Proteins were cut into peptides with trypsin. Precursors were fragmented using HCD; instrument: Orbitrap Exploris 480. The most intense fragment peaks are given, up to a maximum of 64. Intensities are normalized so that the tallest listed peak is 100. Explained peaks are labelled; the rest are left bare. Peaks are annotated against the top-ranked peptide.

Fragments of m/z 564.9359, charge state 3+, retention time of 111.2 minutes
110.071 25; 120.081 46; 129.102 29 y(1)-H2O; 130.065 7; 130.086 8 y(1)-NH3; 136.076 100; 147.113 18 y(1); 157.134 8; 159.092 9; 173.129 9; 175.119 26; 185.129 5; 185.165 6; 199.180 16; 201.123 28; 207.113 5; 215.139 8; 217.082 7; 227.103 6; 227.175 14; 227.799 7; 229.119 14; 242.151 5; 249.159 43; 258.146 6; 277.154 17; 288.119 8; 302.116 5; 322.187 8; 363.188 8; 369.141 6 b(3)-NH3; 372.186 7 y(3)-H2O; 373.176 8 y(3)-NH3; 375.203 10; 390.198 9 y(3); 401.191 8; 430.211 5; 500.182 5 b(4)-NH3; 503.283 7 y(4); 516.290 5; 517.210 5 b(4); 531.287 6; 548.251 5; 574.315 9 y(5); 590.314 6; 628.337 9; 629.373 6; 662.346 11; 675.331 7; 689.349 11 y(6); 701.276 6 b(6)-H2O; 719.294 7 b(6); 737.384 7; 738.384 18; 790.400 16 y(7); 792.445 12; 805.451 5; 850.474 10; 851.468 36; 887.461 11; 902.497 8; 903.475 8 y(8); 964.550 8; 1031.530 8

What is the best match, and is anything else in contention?
QQEMMAALTDAIQDK 0.99
Probably co-isolated: YLLFNLSEK (2+, m/z 563.81): 277.154 [b(2)], 363.188 [y(3)], 590.314 [y(5)], 737.384 [y(6)], 850.474 [y(7)], 851.468 [b(7)]